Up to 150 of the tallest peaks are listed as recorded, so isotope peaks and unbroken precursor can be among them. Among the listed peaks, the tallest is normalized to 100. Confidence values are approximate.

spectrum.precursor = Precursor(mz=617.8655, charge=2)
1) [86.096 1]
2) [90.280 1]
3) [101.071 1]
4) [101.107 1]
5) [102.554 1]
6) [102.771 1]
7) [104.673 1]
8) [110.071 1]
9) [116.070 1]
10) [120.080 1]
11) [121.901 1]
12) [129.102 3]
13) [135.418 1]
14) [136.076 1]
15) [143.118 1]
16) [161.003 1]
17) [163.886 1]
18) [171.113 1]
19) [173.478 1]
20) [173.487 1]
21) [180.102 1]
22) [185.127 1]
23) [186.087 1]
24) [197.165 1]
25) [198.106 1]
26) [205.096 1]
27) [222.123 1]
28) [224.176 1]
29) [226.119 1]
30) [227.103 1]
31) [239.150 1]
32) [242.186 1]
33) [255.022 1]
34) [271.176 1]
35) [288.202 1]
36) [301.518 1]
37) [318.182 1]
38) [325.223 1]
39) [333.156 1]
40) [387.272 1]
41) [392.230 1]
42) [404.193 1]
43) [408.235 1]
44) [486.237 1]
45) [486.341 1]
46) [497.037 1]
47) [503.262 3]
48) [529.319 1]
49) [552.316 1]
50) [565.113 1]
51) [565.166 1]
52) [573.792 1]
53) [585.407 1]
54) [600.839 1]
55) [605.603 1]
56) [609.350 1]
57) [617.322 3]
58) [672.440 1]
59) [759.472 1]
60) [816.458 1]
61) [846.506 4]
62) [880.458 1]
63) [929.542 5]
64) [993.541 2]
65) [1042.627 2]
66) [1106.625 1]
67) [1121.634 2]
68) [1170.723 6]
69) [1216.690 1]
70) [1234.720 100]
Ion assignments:
  86.10 imm(L/I)
  101.11 a1
  224.18 b2-H2O
  242.19 b2
  271.18 y2-NH3
  288.20 y2
  325.22 b3-CH4SO
  387.27 y3
  486.34 y4
  552.32 b10++
  585.41 y5
  609.35 p-NH3++
  672.44 y6
  759.47 y7
  846.51 y8
  929.54 y9-CH4SO
  993.54 y9
  1042.63 y10-CH4SO
  1106.63 y10
  1234.72 p
Best hit: KLM[Oxidation]SSSVVVRL (good)
Precursor mass error: +4.0 ppm
Share of listed intensity explained: 80%
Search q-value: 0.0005
Protein match: Bridge-like lipid transfer protein family member 3B (BLTP3B, A0JNW5)
Protein positions: 452-462
Protein's organism: Homo sapiens

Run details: The analysed material came from Homo sapiens. Recorded for this sample: run type: fraction series; strain: SK-N-MC expressing HLA-A*02:01; material: cells; health: Ewing sarcoma; treatment: untreated; extract: HLA class I peptides (bb7.2 immunoprecipitation); fraction: 3. The peptides were measured without protease digestion. These spectra were measured on Orbitrap Fusion.